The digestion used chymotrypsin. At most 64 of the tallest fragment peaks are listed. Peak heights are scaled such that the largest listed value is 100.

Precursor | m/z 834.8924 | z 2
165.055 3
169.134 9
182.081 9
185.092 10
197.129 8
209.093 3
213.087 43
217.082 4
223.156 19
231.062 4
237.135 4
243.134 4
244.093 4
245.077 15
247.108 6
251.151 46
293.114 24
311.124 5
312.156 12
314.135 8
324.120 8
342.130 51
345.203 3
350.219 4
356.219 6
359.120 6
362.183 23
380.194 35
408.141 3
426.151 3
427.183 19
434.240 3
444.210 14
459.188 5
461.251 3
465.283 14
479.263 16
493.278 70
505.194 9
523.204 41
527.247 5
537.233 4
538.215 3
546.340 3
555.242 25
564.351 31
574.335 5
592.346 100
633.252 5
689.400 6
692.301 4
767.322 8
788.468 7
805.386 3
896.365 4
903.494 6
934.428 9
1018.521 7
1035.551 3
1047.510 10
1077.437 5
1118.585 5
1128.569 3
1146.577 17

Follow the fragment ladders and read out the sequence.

Precursor m/z 834.8924 at 2+ works out to 1667.770 Da neutral mass.

y-ion ladder, read starting at the C-terminus, from H2O plus a proton (19.018):
y1 182.081: +163.063 = Y
y2 311.124: +129.043 = E
y3 426.151: +115.027 = D
y4 523.204: +97.053 = P
y? 1077.437: +554.233 = residues left unassigned
Remainder from the last y ion to MH+: 591.34 = residues left unassigned

b fragments, read from the N-terminus, starting with one proton (1.007):
b2 251.151: +250.144 = perhaps H + L/I (order unknown)
b3 380.194: +129.043 = E
b4 493.278: +113.084 = L/I
b5 592.346: +99.068 = V
b6 689.400: +97.054 = P
b7 788.468: +99.068 = V
b8 903.494: +115.026 = D
b9 1018.521: +115.027 = D
b10 1146.577: +128.056 = Q

Together the steps give [250.144]ELVPVDDQPDEY, with each open stretch written as its mass. Read L as L or I.

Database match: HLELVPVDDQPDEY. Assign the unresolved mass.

The gap of 250.144 is HL, calculated 250.143.
Calculated mass 1667.768 Da; observed 1667.770 Da.

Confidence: 99%
Fragment annotation:
| m/z | ion |
|---|---|
| 592.346 | b(5)+ |
| 493.278 | b(4)+ |
| 342.130 | internal PDE |
| 251.151 | b(2)+ |
| 213.087 | internal PD |
| 523.204 | y(4)+ |
| 380.194 | b(3)+ |
| 564.351 | a(5)+ |
| 555.242 | internal PVDDQ |
| 293.114 | y(2)-H2O+ |
| 362.183 | b(3)-H2O+ |
| 223.156 | a(2)+ |
| 427.183 | internal PVDD |
| 1146.577 | b(10)+ |
| 245.077 | internal DE |
| 465.283 | a(4)+ |
| 312.156 | internal PVD |
| 185.092 | internal PD-CO |
| 182.081 | y(1)+ |
| 505.194 | y(4)-H2O+ |
| 169.134 | internal VP-CO |
| 197.129 | internal VP |
| 324.120 | internal PDE-H2O |
| 1018.521 | b(9)+ |
| 788.468 | b(7)+ |
| 903.494 | b(8)+ |
| 359.120 | internal DDQ |
| 689.400 | b(6)+ |
| 356.219 | internal LEL |
| 1077.437 | y(9)+ |
| 633.252 | y(5)-H2O+ |
| 574.335 | b(5)-H2O+ |
| 311.124 | y(2)+ |
| 1118.585 | a(10)+ |
| 243.134 | internal LE |
| 244.093 | internal DQ |
| 231.062 | internal DD |
| 217.082 | internal DE-CO |
| 408.141 | y(3)-H2O+ |
| 1128.569 | b(10)-H2O+ |
| 426.151 | y(3)+ |